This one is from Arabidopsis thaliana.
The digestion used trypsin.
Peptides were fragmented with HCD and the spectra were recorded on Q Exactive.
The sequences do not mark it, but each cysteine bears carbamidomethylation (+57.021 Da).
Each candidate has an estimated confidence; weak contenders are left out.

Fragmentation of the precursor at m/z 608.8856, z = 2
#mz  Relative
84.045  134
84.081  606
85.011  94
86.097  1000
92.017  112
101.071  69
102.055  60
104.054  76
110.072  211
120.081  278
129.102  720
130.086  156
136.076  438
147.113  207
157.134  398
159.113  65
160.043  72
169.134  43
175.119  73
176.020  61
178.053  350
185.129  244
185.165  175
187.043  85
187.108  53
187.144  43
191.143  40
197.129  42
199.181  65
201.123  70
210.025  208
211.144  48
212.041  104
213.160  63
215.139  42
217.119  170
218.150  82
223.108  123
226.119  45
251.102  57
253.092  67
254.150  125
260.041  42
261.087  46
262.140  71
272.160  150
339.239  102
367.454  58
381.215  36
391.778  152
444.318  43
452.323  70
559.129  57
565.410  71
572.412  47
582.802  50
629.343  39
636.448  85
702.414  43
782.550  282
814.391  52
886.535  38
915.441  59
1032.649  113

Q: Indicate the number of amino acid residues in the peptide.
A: Its length is 11 residues.

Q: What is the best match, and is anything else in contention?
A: ALSYPLKLIAK
How sure: near certain

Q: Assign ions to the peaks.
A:
86.097,immonium L/I
129.102,y1-18
84.081,immonium K-17
136.076,immonium Y
157.134,a2
782.550,y7
185.129,b2
147.113,y1
130.086,y1-17
391.778,y7(2+)
272.160,b3
254.150,b3-18
1032.649,y9
339.239,internal-PLK
636.448,internal-PLKLIA
218.150,y2
565.410,internal-PLKLI
452.323,internal-PLKL
201.123,y2-17
572.412,y5
444.318,y4
886.535,b8

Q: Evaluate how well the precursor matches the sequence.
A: Theory gives m/z 608.8868; the error is then -2.0 ppm.

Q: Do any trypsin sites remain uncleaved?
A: Cleavage was missed after K7, for a total of 1.

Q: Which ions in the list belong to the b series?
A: b2, b3 and b8.